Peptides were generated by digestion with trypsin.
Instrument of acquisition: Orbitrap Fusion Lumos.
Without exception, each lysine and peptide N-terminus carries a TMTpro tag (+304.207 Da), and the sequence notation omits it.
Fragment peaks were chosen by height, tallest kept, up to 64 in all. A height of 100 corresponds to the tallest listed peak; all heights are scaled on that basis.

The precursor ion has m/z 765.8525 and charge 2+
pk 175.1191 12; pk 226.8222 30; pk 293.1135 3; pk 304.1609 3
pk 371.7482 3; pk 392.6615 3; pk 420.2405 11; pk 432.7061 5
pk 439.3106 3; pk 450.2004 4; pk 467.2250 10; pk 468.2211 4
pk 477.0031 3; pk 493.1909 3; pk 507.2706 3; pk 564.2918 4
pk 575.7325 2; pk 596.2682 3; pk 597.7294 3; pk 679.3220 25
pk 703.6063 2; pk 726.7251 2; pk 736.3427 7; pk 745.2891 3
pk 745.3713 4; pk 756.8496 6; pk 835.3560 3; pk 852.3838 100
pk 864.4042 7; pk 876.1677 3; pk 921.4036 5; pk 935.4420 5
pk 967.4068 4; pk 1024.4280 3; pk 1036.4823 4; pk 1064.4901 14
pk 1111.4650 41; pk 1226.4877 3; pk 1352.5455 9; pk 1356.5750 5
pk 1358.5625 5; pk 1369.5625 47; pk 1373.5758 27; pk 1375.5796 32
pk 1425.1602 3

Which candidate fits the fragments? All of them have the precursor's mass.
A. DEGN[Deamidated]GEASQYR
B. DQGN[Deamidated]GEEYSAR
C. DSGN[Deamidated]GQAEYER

C.

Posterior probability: 99%
Marked peaks: 175.1191: y1 | 293.1135: internal EY | 304.1609: y2 | 420.2405: b1 | 450.2004: y3-NH3 | 467.2250: y3 | 493.1909: internal AEYE | 507.2706: b2 | 564.2918: b3 | 596.2682: y4 | 679.3220: b4 | 736.3427: b5 | 756.8496: precursor-H2O++ | 835.3560: y7-NH3 | 852.3838: y7 | 864.4042: b6 | 935.4420: b7 | 967.4068: y8 | 1024.4280: y9 | 1036.4823: a8 | 1064.4901: b8 | 1111.4650: y10 | 1356.5750: b10